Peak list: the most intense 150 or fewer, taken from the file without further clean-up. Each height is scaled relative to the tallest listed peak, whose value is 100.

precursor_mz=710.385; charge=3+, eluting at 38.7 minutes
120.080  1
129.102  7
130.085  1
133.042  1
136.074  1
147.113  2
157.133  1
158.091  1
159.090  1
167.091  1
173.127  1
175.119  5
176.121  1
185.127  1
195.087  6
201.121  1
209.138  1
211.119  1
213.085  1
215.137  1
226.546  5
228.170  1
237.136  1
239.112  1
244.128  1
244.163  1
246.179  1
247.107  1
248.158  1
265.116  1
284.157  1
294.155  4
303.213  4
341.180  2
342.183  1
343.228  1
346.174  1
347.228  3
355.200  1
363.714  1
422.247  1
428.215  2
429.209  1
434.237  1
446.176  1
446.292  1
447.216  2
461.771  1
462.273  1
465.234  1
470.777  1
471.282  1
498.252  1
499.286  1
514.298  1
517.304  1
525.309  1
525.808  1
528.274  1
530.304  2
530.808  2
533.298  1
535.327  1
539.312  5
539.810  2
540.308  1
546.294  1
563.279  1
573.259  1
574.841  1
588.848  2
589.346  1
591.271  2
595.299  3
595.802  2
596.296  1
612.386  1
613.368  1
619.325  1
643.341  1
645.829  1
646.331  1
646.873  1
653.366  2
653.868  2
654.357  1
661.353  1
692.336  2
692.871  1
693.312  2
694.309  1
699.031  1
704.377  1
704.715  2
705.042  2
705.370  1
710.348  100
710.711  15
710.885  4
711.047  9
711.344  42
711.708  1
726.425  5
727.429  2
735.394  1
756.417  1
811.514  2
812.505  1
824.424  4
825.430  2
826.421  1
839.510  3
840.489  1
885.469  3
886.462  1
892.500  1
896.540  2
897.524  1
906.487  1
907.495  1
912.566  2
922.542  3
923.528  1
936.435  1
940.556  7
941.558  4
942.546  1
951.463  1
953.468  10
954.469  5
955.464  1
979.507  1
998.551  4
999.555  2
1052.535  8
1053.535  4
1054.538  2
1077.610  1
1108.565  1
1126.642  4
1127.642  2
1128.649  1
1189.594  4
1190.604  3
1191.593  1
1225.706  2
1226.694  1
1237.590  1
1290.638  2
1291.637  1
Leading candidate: ARGITINITHVEYQTEKR
Match confidence: 0.99
Mods: none
Chemical formula: C92H153N29O29
Calculated monoisotopic mass: 2128.1389 Da
Intensity explained: 31%
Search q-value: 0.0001
Neutral mass: 2128.133 Da
Residues the ladder does not order: A1-I6, T15-E16
Fragment assignments:
953.47: y7
1052.54: y8
940.56: b9
175.12: y1
954.47: y7 M+1
726.43: b7
539.31: b10 2+
1053.54: y8 M+1
824.42: y6
1189.59: y9
303.21: y2
941.56: b9 M+1
922.54: b9-H2O
839.51: b8
1190.60: y9 M+1
595.30: y9 2+
653.37: b12 2+
530.30: b10-H2O 2+
811.51: a8
539.81: b10 2+ M+1
653.87: b12 2+ M+1
530.81: b10-H2O 2+ M+1
727.43: b7 M+1
825.43: y6 M+1
1290.64: y10
704.72: parent-NH3 3+
595.80: y9 2+ M+1
588.85: b11 2+
912.57: a9
1054.54: y8 M+2
612.39: b6
1291.64: y10 M+1
645.83: y10 2+
211.12: b2-NH3
237.14: int. HV
589.35: b11 2+ M+1
540.31: b10 2+ M+2
470.78: b9 2+
923.53: b9-NH3
643.34: y5-H2O
646.33: y10 2+ M+1
661.35: y5
209.14: int. HV-CO
136.07: Y immonium
533.30: y4
239.11: int. TH
355.20: b7-NH3 2+
363.71: b7 2+
704.38: parent-H2O 3+
471.28: b9 2+ M+1
1077.61: b10
215.14: int. IT
462.27: b9-NH3 2+
461.77: b9-H2O 2+
176.12: y1 M+1
936.44: y7-NH3
158.09: y1-NH3

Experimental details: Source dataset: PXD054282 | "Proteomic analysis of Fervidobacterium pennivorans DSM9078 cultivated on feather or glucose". Species sampled: Fervidobacterium pennivorans DSM 9078. Conditions of this sample: strain: DSM 9078; genome: CP003260. enzyme=trypsin. Source instrument: Orbitrap Exploris 480.